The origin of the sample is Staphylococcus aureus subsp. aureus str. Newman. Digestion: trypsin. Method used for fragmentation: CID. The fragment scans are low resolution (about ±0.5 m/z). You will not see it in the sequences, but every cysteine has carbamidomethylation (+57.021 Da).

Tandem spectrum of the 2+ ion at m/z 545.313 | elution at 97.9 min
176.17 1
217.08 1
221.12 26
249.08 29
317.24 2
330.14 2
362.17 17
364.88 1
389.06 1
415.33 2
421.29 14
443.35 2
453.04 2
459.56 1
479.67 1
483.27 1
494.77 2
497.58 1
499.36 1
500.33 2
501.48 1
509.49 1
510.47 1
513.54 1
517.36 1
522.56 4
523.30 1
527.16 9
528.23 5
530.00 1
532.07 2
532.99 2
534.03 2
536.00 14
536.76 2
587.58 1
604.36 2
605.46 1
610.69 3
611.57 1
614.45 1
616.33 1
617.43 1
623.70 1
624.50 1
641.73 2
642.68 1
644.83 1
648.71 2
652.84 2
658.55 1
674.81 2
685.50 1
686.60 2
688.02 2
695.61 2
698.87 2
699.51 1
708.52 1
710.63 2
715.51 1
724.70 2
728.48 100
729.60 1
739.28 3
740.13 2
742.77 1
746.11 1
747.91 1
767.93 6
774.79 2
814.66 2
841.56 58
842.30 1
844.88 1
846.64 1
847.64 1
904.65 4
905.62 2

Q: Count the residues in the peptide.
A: 9 residues in total.

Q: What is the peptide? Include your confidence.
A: TFLPELIEK (0.99)

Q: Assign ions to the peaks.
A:
| m/z | ion |
|---|---|
| 728.48 | y6 |
| 841.56 | y7 |
| 249.08 | b2 |
| 221.12 | a2 |
| 362.17 | b3 |
| 536.00 | prec-H2O++ |
| 421.29 | y7++ |
| 494.77 | y8++ |
| 729.60 | y6 13C |